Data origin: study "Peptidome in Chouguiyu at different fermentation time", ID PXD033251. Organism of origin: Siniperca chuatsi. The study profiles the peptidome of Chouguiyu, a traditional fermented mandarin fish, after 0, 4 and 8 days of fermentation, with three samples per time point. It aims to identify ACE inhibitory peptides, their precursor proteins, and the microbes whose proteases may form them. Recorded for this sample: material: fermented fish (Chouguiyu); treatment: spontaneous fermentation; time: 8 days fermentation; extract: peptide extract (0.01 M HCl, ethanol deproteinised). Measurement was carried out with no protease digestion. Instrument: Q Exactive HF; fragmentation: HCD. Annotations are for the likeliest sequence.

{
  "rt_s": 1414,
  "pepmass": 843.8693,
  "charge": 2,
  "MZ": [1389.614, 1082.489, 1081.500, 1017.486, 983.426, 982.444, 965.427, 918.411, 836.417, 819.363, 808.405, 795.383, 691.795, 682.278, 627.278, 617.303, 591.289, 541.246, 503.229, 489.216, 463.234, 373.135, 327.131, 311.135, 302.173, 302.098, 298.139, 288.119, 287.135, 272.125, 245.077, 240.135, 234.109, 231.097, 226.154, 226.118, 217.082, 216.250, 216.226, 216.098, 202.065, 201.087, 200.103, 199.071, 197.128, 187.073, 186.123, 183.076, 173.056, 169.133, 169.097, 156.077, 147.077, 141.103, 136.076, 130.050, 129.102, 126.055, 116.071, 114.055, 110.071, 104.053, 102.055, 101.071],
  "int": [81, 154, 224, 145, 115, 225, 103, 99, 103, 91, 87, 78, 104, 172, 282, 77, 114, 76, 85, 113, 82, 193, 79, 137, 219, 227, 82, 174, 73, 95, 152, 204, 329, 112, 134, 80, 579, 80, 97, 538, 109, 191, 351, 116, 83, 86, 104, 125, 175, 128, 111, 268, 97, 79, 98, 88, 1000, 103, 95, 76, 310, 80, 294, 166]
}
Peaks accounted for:
101.071 immonium Q
102.055 immonium E
104.053 immonium M
129.102 a2+
136.076 immonium Y
216.098 y2-H2O+
217.082 y2-NH3+
234.109 y2+
240.135 b3-CH4SO+
272.125 internal-VGD
287.135 y3-H2O+
288.119 y3-NH3+
302.098 internal-GDE
373.135 internal-GDEA
489.216 b5+
541.246 b10++
617.303 b6+
627.278 b12++
691.795 b13++
819.363 b8+
982.444 b9+
1081.500 b10+
Peptide call: VGM(ox)GQKDSYVGDEAQS
Probability correct: 99%
PTMs: oxidation on M3 | Chemical formula: C68H107N19O29S | Theoretical neutral mass: 1685.7203 Da | Mass error: +2.2 ppm | Matched intensity: 50% | Cleavages seen: 8 of 15 | Observed mass: 1685.724 Da